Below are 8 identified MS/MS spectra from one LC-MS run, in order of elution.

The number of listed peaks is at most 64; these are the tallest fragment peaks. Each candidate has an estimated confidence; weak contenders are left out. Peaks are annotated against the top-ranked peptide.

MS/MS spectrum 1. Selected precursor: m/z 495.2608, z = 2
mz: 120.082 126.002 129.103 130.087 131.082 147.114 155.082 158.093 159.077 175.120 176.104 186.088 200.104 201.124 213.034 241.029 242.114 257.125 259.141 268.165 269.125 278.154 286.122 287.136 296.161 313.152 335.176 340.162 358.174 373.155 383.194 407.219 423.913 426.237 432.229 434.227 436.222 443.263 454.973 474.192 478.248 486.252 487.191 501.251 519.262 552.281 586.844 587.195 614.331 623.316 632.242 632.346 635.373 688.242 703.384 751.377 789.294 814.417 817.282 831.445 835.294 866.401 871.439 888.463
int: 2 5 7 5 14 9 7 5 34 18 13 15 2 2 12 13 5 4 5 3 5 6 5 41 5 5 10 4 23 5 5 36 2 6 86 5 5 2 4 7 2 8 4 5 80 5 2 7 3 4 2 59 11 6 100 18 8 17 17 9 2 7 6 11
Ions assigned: 147.11: y1 +K; 278.15: y2 +M; 335.18: y3 +G; 432.23: y4 +P; 519.26: y5 +S; 632.35: y6 +I; 703.38: y7 +A; 831.45: y8 +Q; 888.46: y9 +G; 159.08: b2 +TG; 287.14: b3 +Q; 358.17: b4 +A; 129.10: y1-H2O; 130.09: y1-NH3; 501.25: y5-H2O; 614.33: y6-H2O; 814.42: y8-NH3; 407.22: y8-H2O++; 871.44: y9-NH3; 436.22: y9-NH3++; 269.13: b3-H2O; 340.16: b4-H2O; 131.08: a2; 259.14: a3; 486.25: precursor-H2O++; 155.08: PG internal; 158.09: GQ-CO internal; 186.09: GQ internal; 200.10: QA internal; 201.12: IS internal; 242.11: SPG internal; 257.13: GQA internal; 286.12: PGM internal; 373.16: SPGM internal
Ranking:
1. TGQAISPGMK (0.99)
Theoretical neutral mass: 988.5012 Da
Organism: Homo sapiens
Order not fixed by the main ion series: none

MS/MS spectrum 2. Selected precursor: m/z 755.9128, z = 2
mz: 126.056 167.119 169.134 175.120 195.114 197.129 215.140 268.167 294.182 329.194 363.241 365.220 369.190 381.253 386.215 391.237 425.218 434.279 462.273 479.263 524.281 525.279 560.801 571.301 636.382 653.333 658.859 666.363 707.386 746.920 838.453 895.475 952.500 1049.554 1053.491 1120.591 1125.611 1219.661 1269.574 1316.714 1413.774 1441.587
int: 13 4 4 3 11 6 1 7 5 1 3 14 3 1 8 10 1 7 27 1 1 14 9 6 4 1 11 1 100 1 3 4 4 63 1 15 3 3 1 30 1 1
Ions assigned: 175.12: y1 +R; 386.22: y4 +PGG; 571.30: y7 +GGA; 838.45: y10 +PGL; 895.48: y11 +G; 952.50: y12 +G; 1049.55: y13 +P; 525.28: y13++; 1120.59: y14 +A; 560.80: y14++; 1219.66: y15 +V; 1316.71: y16 +P; 658.86: y16++; 1413.77: y17 +P; 707.39: y17++; 195.11: b2 +PP; 391.24: b4 +PV; 462.27: b5 +A; 1125.61: b14; 369.19: y4-NH3; 167.12: a2; 363.24: a4; 434.28: a5; 169.13: PV-CO internal; 197.13: PV internal; 268.17: PVA internal; 294.18: PPV internal; 365.22: PPVA internal; 479.26: PVAPGG internal
Ranking:
1. PPPVAPGGPGLGGAPGGR (0.99)
Theoretical neutral mass: 1509.8052 Da
Organism: Homo sapiens
Order not fixed by the main ion series: P9-L11, G12-A14, P15-G17

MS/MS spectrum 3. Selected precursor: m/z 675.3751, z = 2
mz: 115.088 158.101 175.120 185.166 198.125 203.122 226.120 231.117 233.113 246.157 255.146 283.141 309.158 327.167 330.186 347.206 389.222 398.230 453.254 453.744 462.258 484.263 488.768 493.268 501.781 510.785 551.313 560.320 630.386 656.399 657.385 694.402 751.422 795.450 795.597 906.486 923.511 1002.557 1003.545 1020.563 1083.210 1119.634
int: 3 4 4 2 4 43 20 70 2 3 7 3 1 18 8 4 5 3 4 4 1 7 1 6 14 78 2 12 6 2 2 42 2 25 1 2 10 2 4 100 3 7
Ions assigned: 175.12: y1 +R; 246.16: y2 +A; 347.21: y3 +T; 484.26: y4 +H; 694.40: y6 +PL; 795.45: y7 +T; 398.23: y7++; 923.51: y8 +Q; 462.26: y8++; 1020.56: y9 +P; 510.79: y9++; 1119.63: y10 +V; 560.32: y10++; 231.12: b2 +MV; 330.19: b3 +V; 1003.55: b9; 389.22: y7-H2O++; 906.49: y8-NH3; 453.25: y8-H2O++; 453.74: y8-NH3++; 1002.56: y9-H2O; 501.78: y9-H2O++; 551.31: y10-H2O++; 493.27: b9-H2O++; 203.12: a2; 198.13: PQ-CO internal; 226.12: PQ internal; 309.16: PQT-H2O internal; 327.17: PQT internal
Ranking:
1. MVVPQTPLHTAR (0.99)
Theoretical neutral mass: 1348.7285 Da
Organism: Homo sapiens
Order not fixed by the main ion series: M1-V2, P7-L8

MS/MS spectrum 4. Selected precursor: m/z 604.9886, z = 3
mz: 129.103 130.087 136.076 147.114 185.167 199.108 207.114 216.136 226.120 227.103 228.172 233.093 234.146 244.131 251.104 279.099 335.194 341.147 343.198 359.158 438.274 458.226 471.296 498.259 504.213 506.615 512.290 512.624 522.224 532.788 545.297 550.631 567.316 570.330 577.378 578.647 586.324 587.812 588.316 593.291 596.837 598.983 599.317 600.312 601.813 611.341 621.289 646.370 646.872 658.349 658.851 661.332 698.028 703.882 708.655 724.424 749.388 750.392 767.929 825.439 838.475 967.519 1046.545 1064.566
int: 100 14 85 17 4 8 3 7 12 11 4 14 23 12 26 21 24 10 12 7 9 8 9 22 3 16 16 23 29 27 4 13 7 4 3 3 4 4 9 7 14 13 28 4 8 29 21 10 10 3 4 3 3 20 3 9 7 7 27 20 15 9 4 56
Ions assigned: 147.11: y1 +K; 234.15: y2 +S; 335.19: y3 +T; 498.26: y4 +Y; 611.34: y5 +L; 724.42: y6 +L; 838.48: y7 +N; 967.52: y8 +E; 1064.57: y9 +P; 532.79: y9++; 596.84: y10++ +K; 646.37: y11++ +V; 703.88: y12++ +D; 567.32: y14+++ +HR; 601.81: b10++; 129.10: y1-H2O; 130.09: y1-NH3; 216.14: y2-H2O; 1046.55: y9-H2O; 588.32: y10-NH3++; 598.98: precursor-H2O+++; 599.32: precursor-NH3+++; 199.11: PE-CO internal; 227.10: PE internal; 228.17: VK internal; 341.15: PEN internal; 343.20: DVK internal; 136.08: imm. Y; 646.87: y11++ isotope
Ranking:
1. (+42.01)-AHRDVKPENLLYTSK (0.90)
Theoretical neutral mass: 1811.9530 Da
Order not fixed by the main ion series: H2-R3

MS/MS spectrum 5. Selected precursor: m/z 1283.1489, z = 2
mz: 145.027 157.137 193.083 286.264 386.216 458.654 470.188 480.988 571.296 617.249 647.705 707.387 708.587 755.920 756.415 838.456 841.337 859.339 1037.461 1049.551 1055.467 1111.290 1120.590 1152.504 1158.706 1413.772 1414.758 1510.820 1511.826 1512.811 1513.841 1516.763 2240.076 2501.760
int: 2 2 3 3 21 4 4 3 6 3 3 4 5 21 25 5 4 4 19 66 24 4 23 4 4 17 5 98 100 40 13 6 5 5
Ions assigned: 386.22: y4; 571.30: y7 +GGA; 838.46: y10 +PGL; 1049.55: y13 +PGG; 1120.59: y14 +A; 1413.77: y17 +PPV; 707.39: y17++; 1510.82: y18 +P; 755.92: y18++; 617.25: b6; 859.34: b9 +QGG; 1055.47: b11 +PV; 470.19: b5-H2O; 841.34: b9-H2O; 1037.46: b11-H2O; 756.42: y18++ isotope; 1511.83: y18 isotope
Ranking:
1. GETAEEQGGPVPPPVAPGGPGLGGAPGGR (0.90)
Theoretical neutral mass: 2564.2619 Da
Organism: Homo sapiens
Order not fixed by the main ion series: G1-E6, Q7-G9, P10-V11, P13-V15, P17-G19, P20-L22, G23-A25, P26-R29

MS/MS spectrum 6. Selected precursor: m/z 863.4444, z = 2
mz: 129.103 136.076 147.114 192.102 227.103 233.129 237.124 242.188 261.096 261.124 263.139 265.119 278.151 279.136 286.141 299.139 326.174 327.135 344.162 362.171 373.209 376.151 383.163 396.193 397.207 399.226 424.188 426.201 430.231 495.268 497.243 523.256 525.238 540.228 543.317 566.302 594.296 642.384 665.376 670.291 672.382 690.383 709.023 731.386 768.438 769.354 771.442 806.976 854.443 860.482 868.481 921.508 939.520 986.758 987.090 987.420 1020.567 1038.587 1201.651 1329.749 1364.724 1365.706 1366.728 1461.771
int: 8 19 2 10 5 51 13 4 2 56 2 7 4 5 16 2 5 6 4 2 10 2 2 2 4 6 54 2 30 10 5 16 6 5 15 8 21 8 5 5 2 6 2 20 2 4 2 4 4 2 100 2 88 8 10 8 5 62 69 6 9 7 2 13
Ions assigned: 147.11: y1 +K; 373.21: y3 +PE; 430.23: y4 +G; 543.32: y5 +L; 642.38: y6 +V; 868.48: y8 +PE; 939.52: y9 +A; 1038.59: y10 +V; 1201.65: y11 +Y; 1364.72: y12 +Y; 1461.77: y13 +P; 731.39: y13++; 265.12: b2 +YT; 362.17: b3 +P; 525.24: b4 +Y; 129.10: y1-H2O; 921.51: y9-H2O; 1020.57: y10-H2O; 344.16: b3-H2O; 670.29: b5-H2O; 769.35: b6-H2O; 237.12: a2; 497.24: a4; 854.44: precursor-H2O++; 227.10: PE internal; 233.13: PY-CO internal; 261.12: PY internal; 263.14: YV internal; 299.14: YY-CO internal; 326.17: PEV internal; 327.14: YY internal; 397.21: VAPE internal; 399.23: EVLG internal; 424.19: PYY internal; 426.20: YYV internal; 523.26: PYYV internal; 594.30: PYYVA internal; 136.08: imm. Y
Ranking:
1. YTPYYVAPEVLGPEK (0.99)
Theoretical neutral mass: 1724.8661 Da
Order not fixed by the main ion series: Y1-T2, P8-E9, P13-E14

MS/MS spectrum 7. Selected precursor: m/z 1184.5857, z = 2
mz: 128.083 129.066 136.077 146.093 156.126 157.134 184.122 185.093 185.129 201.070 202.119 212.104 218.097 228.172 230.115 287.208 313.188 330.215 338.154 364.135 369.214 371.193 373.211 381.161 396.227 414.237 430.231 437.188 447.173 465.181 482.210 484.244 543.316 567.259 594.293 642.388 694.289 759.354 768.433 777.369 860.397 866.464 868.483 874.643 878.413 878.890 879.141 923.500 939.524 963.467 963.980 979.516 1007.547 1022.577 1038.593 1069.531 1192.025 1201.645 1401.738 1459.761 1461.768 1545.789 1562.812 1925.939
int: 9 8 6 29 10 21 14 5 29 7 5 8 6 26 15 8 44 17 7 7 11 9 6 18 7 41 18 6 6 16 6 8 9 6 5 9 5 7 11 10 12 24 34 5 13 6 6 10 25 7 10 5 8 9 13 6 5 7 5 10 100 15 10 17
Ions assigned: 373.21: y3 +PEK; 430.23: y4 +G; 543.32: y5 +L; 642.39: y6 +V; 868.48: y8 +PE; 939.52: y9 +A; 1038.59: y10 +V; 1201.65: y11 +Y; 1461.77: y13 +PY; 1562.81: y14 +T; 1545.79: y14-NH3; 594.29: PYYVA internal; 136.08: imm. Y
Ranking:
1. (+43.01)-LQTPC(+57.02)YTPYYVAPEVLGPEK (0.99)
Theoretical neutral mass: 2367.1457 Da
Organism: Homo sapiens
Order not fixed by the main ion series: L1-Y6, P8-Y9, P13-E14, P18-K20

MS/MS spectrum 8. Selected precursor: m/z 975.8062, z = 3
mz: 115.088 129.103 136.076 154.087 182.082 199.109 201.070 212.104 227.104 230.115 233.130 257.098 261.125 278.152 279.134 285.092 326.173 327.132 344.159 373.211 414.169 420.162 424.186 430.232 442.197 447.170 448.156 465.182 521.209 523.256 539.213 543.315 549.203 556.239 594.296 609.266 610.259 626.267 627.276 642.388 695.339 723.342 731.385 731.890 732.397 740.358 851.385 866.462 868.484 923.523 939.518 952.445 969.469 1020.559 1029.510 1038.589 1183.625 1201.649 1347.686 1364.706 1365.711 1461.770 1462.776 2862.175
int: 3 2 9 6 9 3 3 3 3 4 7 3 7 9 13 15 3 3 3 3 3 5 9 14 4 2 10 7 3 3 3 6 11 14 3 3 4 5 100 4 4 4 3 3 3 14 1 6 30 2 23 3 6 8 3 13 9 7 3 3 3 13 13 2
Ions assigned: 373.21: y3 +PEK; 430.23: y4 +G; 543.32: y5 +L; 642.39: y6 +V; 868.48: y8 +PE; 939.52: y9 +A; 1038.59: y10 +V; 1201.65: y11 +Y; 1364.71: y12 +Y; 1461.77: y13 +P; 731.39: y13++; 129.10: y1-H2O; 1183.63: y11-H2O; 1347.69: y12-NH3; 610.26: b6-H2O; 723.34: b7-H2O; 326.17: PEV internal; 424.19: PYY internal; 523.26: PYYV internal; 594.30: PYYVA internal; 136.08: imm. Y; 731.89: y13++ isotope; 732.40: y13++ 2nd isotope; 1365.71: y12 isotope; 1462.78: y13 isotope
Ranking:
1. TTSHNSLTTPC(+57.02)YTPYYVAPEVLGPEK (0.90)
Theoretical neutral mass: 2924.3902 Da
Organism: Homo sapiens
Order not fixed by the main ion series: T1-T13, P19-E20, P24-K26

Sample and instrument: The analysed material came from Homo sapiens. Fragmentation was done with HCD.